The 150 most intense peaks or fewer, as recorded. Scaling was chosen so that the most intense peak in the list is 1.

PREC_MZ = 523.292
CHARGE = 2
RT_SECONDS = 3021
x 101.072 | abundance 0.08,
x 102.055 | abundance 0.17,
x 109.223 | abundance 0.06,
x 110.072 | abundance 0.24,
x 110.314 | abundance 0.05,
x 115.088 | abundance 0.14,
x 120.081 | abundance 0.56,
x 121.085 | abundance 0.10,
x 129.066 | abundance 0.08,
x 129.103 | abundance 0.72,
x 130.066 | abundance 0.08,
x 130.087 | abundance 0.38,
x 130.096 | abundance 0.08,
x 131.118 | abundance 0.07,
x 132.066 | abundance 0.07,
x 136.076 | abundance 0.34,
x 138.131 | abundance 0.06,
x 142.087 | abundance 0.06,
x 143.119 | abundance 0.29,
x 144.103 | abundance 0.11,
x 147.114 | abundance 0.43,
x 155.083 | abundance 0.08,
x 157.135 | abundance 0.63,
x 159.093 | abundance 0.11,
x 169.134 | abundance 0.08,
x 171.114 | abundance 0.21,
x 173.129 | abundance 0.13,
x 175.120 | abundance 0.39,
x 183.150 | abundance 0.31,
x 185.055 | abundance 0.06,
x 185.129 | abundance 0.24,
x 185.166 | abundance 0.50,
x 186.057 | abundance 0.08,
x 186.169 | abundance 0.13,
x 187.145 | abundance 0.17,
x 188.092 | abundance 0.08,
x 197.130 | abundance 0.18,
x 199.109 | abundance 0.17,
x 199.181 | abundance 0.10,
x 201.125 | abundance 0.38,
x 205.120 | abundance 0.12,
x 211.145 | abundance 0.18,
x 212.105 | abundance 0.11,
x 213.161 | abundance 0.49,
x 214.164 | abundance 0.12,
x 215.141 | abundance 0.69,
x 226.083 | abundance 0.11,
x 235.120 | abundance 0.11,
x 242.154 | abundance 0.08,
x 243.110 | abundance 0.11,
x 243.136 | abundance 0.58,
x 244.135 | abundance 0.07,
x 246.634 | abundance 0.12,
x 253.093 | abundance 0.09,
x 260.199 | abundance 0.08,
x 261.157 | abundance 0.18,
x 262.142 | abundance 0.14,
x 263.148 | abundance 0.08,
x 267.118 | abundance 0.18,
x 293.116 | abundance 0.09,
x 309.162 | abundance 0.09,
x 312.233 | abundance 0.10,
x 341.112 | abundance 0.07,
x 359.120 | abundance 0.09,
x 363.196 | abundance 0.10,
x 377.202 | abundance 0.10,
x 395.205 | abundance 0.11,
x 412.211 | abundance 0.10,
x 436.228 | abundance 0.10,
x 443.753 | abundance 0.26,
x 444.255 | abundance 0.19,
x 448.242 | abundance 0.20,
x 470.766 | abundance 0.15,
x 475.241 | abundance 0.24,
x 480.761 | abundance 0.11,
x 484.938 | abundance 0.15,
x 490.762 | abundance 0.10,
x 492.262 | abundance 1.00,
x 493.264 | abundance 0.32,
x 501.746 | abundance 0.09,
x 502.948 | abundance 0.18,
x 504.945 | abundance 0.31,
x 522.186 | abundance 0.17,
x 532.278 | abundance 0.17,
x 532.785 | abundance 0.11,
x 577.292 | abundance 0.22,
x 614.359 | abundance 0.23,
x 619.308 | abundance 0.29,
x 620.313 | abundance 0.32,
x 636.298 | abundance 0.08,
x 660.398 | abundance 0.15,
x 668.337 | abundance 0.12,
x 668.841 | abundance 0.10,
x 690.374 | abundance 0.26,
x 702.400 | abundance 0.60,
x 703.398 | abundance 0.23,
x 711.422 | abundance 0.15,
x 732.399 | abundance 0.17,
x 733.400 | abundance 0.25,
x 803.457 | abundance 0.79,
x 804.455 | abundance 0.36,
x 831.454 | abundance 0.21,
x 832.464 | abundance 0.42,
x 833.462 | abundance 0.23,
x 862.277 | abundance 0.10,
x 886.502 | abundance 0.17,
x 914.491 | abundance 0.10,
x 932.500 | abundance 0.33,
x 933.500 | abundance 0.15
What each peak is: 147.114 -> y1+ | 377.202 -> y3+ | 448.242 -> y4+ | 577.292 -> y5+ | 690.374 -> y6+ | 803.457 -> y7+ | 932.500 -> y8+ | 243.136 -> b2+ | 129.103 -> y1-H2O+ | 130.087 -> y1-NH3+ | 914.491 -> y8-H2O+ | 215.141 -> a2+ | 102.055 -> E immonium | 804.455 -> y7+ M+1 | 933.500 -> y8+ M+1
ID: IELLEATEK [99%]
Mods: none; Chemical formula: C46H80N10O17; Share of listed intensity explained: 24%; Cleavages seen: 7 of 8; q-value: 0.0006; Organism: Mus musculus

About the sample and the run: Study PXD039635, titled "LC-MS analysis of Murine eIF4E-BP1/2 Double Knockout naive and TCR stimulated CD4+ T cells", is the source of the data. The sample originates from Mus musculus. Enzyme: trypsin. Spectrometer: Orbitrap Fusion.